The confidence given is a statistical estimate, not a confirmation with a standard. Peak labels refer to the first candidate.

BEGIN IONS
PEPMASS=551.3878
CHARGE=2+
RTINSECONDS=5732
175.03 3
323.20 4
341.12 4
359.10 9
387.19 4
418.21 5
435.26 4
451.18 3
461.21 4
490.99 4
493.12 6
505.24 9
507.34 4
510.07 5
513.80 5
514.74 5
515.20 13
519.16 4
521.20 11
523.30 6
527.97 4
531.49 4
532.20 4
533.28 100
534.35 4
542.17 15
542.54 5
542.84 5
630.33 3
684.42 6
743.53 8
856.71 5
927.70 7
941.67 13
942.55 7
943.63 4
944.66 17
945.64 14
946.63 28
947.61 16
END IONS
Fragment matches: 175.03 [y1] | 341.12 [y3-18] | 359.10 [y3] | 418.21 [b1] | 531.49 [b2] | 542.17 [precursor-18^2+] | 630.33 [b3] | 684.42 [y6] | 743.53 [b4] | 856.71 [b5] | 927.70 [b6]
First choice: [TMTpro]-LIVLLAR [0.80] or [TMTpro]-LLVLIAR [0.05]

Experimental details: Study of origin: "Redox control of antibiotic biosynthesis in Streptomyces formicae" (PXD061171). Sample: Streptomyces formicae. Sample details: material: whole-cell biomass; medium: SFM agar; time: 5 days growth. The proteins were cleaved with trypsin. Run on Orbitrap Eclipse, fragmented with CID. Low-resolution MS/MS; allow 0.5 m/z on fragment masses.